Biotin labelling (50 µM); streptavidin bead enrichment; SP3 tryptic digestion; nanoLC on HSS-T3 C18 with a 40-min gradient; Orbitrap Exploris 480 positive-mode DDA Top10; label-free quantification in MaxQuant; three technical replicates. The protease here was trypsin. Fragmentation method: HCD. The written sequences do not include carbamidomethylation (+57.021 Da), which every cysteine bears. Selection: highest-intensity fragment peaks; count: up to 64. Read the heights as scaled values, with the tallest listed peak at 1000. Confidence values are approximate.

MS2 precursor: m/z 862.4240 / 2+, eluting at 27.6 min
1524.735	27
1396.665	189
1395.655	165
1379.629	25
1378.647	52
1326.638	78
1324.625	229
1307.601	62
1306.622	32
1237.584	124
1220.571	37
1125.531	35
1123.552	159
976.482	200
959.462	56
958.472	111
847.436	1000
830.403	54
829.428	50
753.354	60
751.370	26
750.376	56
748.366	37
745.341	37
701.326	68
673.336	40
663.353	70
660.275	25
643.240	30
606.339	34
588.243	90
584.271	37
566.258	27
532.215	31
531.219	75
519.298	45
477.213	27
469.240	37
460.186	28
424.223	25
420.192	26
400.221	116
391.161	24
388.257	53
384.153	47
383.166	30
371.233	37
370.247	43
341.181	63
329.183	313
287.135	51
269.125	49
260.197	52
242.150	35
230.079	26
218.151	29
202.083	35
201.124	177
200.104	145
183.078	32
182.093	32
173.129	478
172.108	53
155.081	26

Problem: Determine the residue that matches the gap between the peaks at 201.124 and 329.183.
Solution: Gap of 128.059 observed, consistent with residue mass 128.059 for glutamine (Q).

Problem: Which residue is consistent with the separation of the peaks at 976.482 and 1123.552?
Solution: Spacing 147.070 -> phenylalanine (F), residue mass 147.068.

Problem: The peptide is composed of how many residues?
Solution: 16 amino acid residues.

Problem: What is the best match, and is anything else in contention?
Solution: SIQASNFEPSGSMQLK
P(correct): 99%

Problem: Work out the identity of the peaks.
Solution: int. QA-CO at 172.11, a2+ at 173.13, int. QA at 200.10, b2+ at 201.12, int. SN at 202.08, int. IQ at 242.15, y2+ at 260.20, int. QAS-H2O at 269.13, int. QAS at 287.14, b3+ at 329.18, y3-H2O+ at 370.25, y3-NH3+ at 371.23, y3+ at 388.26, int. NFE at 391.16, b4+ at 400.22, int. ASNF at 420.19, y8++ at 424.22, int. PSGSM at 460.19, b5-H2O+ at 469.24, y4+ at 519.30, b6-NH3+ at 584.27, int. PSGSMQ at 588.24, y6+ at 663.35, b7+ at 748.37, y14-H2O++ at 753.35, y8-H2O+ at 829.43, y8-NH3+ at 830.40, y8+ at 847.44, y9-H2O+ at 958.47, y9-NH3+ at 959.46, y9+ at 976.48, y10+ at 1123.55, y11-NH3+ at 1220.57, y11+ at 1237.58, y12-H2O+ at 1306.62, y12-NH3+ at 1307.60, y12+ at 1324.63, y13-NH3+ at 1378.65, y13+ at 1395.66, y13+ 13C at 1396.67

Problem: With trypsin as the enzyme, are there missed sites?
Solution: No missed sites.